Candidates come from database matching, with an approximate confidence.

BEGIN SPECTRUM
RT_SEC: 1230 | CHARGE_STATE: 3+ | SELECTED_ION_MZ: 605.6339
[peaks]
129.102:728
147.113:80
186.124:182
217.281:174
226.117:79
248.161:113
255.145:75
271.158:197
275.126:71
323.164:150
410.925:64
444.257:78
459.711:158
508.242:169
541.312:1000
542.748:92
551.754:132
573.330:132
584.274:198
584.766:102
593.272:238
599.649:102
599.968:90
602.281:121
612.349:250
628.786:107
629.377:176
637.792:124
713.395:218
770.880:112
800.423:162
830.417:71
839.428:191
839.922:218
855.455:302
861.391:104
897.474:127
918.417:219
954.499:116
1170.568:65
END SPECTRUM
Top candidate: HHRVDSEGPSTAPTAPR
Confidence: very strong
Mods: none; Theoretical neutral mass: 1813.8820 Da; Mass error: -1.1 ppm; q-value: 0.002; Taxon: Mus musculus; Neutral mass: 1813.880 Da; Peptide ends: one end was not made by the enzyme
Fragment annotation: 255.145 y2-NH3, 271.158 y5(2+), 275.126 b2, 323.164 b5(2+), 444.257 y4, 459.711 b8(2+), 508.242 b9(2+), 541.312 y5, 542.748 b10-H2O(2+), 551.754 b10(2+), 593.272 b11-H2O(2+), 599.968 prec-NH3(3+), 602.281 b11(2+), 612.349 y6, 628.786 b12-H2O(2+), 637.792 b12(2+), 713.395 y7, 770.880 y15(2+), 800.423 y8, 830.417 y16-H2O(2+), 839.428 y16(2+), 839.922 y16(2+) 13C, 861.391 b7, 897.474 y9, 918.417 b8, 954.499 y10, 1170.568 y12

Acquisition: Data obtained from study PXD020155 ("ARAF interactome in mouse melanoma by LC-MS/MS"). The sample was taken from Mus musculus. Proteins were digested with trypsin. The mass spectrometer used was Q Exactive HF-X, with HCD as the fragmentation method.